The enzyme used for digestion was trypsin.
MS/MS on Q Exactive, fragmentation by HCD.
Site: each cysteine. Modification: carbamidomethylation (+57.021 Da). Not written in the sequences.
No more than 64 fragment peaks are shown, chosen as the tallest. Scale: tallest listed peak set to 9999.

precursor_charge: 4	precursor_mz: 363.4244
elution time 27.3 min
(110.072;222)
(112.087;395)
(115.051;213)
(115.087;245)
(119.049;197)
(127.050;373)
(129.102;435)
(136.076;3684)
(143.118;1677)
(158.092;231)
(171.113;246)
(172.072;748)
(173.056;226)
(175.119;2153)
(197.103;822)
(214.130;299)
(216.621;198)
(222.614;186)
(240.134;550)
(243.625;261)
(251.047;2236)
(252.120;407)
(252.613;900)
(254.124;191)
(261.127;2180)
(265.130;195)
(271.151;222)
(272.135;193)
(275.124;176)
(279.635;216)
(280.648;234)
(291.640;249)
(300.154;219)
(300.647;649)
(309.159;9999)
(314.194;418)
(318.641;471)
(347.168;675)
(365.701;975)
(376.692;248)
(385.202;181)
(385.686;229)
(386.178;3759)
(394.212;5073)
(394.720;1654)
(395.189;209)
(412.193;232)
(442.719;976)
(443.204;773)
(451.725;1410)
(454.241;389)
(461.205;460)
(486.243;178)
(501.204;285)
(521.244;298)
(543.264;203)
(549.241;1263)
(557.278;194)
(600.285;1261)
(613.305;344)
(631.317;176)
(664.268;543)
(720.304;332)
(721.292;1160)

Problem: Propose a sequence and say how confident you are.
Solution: GRGDYDGIGGRGDR
Posterior probability: 0.99

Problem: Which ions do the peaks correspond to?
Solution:
309.159	y6++
394.212	y8++
386.178	b4
136.076	Y immonium
175.119	y1
143.118	internal GI-CO
451.725	y9++
549.241	b5
600.285	y6-NH3
721.292	b7
442.719	y9-H2O++
365.701	y7++
197.103	b2-NH3
347.168	y3
300.647	y6-NH3++
664.268	b6
112.087	R-NH3 immonium
214.130	b2
521.244	a5
243.625	y4-NH3++
171.113	internal GI
280.648	y5++
158.092	y1-NH3
173.056	internal GD
271.151	b3
300.154	y6-H2O++
115.051	internal GG
543.264	y5-NH3
272.135	y2-H2O
254.124	b3-NH3
385.202	y8-H2O++
486.243	y4-NH3
275.124	b5++

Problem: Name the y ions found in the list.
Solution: y1, y3, y5, y6, y7, y8 and y9.